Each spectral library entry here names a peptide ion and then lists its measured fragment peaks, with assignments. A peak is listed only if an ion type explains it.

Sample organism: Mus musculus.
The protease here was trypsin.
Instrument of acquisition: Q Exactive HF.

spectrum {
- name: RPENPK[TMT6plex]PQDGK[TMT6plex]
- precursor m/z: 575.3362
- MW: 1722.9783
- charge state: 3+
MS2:
ion at 230.170, 100 = intact tag; ion at 237.135, 6 = b(2)-17; ion at 254.161, 9 = b(2); ion at 341.145, 6 = int(PEN); ion at 365.193, 4 = b(3)-18
ion at 366.177, 8 = b(3)-17; ion at 376.275, 23 = y(1); ion at 383.203, 16 = b(3); ion at 433.297, 56 = y(2); ion at 438.199, 3 = int(PENP)
ion at 476.282, 7 = b(6)^2; ion at 480.220, 8 = b(4)-17; ion at 497.247, 11 = b(4); ion at 548.324, 15 = y(3); ion at 569.361, 3 = int(NPK[TMT6plex])
ion at 569.659, 7 = precursor-17^3; ion at 569.992, 10 = precursor-17^3 iso1; ion at 594.298, 3 = b(5); ion at 614.375, 2 = y(7)^2; ion at 637.837, 8 = b(9)-17^2
ion at 638.339, 9 = b(9)-17^2 iso1; ion at 646.351, 14 = b(9)^2; ion at 671.398, 3 = y(8)^2; ion at 676.383, 3 = y(4); ion at 773.436, 34 = y(5)
ion at 795.455, 9 = int(PENPK[TMT6plex])
}
Confidence: 99%

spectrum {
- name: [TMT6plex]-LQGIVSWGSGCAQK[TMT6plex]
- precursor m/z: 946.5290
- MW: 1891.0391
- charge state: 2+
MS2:
ion at 159.092, 3 = imm W; ion at 230.170, 100 = intact tag; ion at 315.259, 11 = a(1); ion at 343.254, 22 = b(1); ion at 376.275, 24 = y(1)
ion at 471.313, 11 = b(2); ion at 487.308, 5 = y(2)-17; ion at 504.335, 6 = y(2); ion at 528.335, 25 = b(3); ion at 613.424, 14 = a(4)
ion at 641.420, 18 = b(4); ion at 740.487, 3 = b(5); ion at 822.434, 3 = y(6); ion at 827.517, 5 = b(6); ion at 879.455, 11 = y(7)
ion at 1065.537, 3 = y(8)
}
Confidence: 99%

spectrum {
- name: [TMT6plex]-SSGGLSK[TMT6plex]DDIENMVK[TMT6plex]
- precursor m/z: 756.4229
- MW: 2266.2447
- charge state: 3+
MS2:
ion at 230.170, 100 = intact tag; ion at 289.207, 5 = a(1); ion at 317.202, 9 = b(1); ion at 376.238, 4 = a(2); ion at 376.276, 60 = y(1)
ion at 404.234, 6 = b(2); ion at 461.256, 4 = b(3); ion at 475.344, 14 = y(2); ion at 518.277, 7 = b(4); ion at 595.841, 7 = b(8)^2
ion at 603.368, 6 = a(5); ion at 606.385, 7 = y(3); ion at 631.362, 8 = b(5); ion at 644.355, 1 = b(9)-18^2; ion at 653.356, 37 = b(9)^2
ion at 709.898, 2 = b(10)^2; ion at 718.393, 2 = b(6); ion at 720.428, 8 = y(4); ion at 774.419, 4 = b(11)^2; ion at 774.921, 6 = b(11)^2 iso1
ion at 831.439, 12 = b(12)^2; ion at 831.942, 14 = b(12)^2 iso1; ion at 849.469, 4 = y(5); ion at 946.495, 3 = b(14)^2; ion at 962.555, 7 = y(6)
ion at 1077.587, 7 = y(7); ion at 1305.703, 2 = b(9)
}
Confidence: 99%